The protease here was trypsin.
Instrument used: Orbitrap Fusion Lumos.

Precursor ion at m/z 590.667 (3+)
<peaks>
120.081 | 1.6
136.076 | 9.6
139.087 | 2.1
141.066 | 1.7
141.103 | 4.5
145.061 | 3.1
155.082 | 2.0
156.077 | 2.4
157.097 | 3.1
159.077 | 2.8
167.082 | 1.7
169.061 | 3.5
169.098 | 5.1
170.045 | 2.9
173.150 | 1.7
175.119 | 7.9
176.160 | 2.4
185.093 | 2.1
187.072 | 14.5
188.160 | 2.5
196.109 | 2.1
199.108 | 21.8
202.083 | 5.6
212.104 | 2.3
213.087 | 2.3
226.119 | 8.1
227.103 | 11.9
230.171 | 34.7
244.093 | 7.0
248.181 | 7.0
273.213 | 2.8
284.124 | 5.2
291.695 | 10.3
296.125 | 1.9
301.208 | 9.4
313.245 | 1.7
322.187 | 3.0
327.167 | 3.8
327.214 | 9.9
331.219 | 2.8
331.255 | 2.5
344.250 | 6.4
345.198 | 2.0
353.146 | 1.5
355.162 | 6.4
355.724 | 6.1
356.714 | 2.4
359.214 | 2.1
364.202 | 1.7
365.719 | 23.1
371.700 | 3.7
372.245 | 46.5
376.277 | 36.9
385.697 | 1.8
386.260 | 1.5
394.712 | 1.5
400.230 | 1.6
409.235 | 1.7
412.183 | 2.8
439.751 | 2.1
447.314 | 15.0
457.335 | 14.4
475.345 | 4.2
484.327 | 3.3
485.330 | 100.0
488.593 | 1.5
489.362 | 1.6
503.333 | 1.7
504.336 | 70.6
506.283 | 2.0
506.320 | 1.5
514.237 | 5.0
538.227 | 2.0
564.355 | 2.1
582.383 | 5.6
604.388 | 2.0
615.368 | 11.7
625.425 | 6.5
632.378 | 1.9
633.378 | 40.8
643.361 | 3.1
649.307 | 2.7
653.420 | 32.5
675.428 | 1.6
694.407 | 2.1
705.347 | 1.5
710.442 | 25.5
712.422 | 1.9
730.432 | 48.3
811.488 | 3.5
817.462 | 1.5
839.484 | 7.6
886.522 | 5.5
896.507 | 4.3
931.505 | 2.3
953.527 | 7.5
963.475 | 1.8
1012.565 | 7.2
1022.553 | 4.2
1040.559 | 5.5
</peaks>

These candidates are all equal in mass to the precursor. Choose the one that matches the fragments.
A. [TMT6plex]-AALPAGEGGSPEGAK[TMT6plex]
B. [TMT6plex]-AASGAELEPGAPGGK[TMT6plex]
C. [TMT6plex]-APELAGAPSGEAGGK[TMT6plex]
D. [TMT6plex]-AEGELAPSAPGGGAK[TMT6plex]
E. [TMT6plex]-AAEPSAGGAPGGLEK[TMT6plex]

Option A. For the b and y ions, the match counts are 19 for A, 3 for B, 4 for C, 4 for D and 4 for E.

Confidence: almost certain, 99%
Ions assigned: 485.330 [b3], 504.336 [y3], 730.432 [y5], 372.245 [b2], 633.378 [y4], 376.277 [y1], 230.171 [intact tag], 653.420 [b5], 710.442 [b6], 365.719 [y5(2+)], 199.108 [int PE-CO], 447.314 [y2], 187.072 [int GE], 457.335 [a3], 227.103 [int PE], 615.368 [y4-H2O], 301.208 [b1], 226.119 [int PAG], 839.484 [b7], 953.527 [b9], 1012.565 [a10], 244.093 [int GEG], 625.425 [a5], 355.162 [int PAGE], 344.250 [a2], 582.383 [b4], 202.083 [int GGS], 1040.559 [b10], 284.124 [int PEG], 169.098 [int PA], 141.103 [int PA-CO], 896.507 [b8], 1022.553 [b10-H2O], 169.061 [int GE-H2O], 811.488 [a7], 157.097 [int SP-CO], 145.061 [int GS], 412.183 [int PAGEG], 159.077 [int GE-CO], 273.213 [a1], 356.714 [y5-H2O(2+)], 931.505 [y8], 185.093 [int SP], 712.422 [y5-H2O], 409.235 [y6(2+)], 167.082 [int SP-H2O], 400.230 [y6-H2O(2+)], 817.462 [y6]